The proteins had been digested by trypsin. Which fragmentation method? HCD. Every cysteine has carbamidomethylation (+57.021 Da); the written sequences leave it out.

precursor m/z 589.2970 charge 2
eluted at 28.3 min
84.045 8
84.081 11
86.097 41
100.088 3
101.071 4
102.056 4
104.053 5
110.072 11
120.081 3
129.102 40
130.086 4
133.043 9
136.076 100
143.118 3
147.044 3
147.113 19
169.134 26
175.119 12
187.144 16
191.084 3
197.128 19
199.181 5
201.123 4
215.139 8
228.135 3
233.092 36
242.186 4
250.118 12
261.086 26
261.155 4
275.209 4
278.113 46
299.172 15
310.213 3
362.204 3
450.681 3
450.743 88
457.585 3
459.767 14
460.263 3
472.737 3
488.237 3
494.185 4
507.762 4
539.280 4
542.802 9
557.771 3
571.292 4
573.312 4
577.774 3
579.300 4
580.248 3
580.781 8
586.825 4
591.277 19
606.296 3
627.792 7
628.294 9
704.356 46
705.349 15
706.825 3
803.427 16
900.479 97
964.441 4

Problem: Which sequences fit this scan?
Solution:
1. YNPVLNDSQK: 99%

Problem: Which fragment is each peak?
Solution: 84.045 = imm. Q-NH3 | 84.081 = imm. K-NH3 | 86.097 = imm. L/I | 101.071 = imm. Q | 129.102 = y1-H2O | 130.086 = y1-NH3 | 136.076 = imm. Y | 147.113 = y1 | 169.134 = int(PV-CO) | 197.128 = int(PV) | 228.135 = int(LN) | 250.118 = a2 | 261.086 = b2-NH3 | 278.113 = b2 | 310.213 = int(PVL) | 362.204 = y3 | 450.743 = y8^2+ | 507.762 = y9^2+ | 539.280 = int(PVLND) | 580.781 = prec-NH3^2+ | 591.277 = y5 | 704.356 = y6 | 803.427 = y7 | 900.479 = y8

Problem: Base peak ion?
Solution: mz=136.076; ion=imm. Y; description=the immonium ion of tyrosine

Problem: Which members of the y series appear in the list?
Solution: y1, y3, y5, y6, y7, y8 and y9.

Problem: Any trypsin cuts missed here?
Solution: No site was missed.

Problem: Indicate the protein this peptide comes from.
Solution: Zinc finger protein 114 (ZNF114, Q8NC26), residues 160 to 169.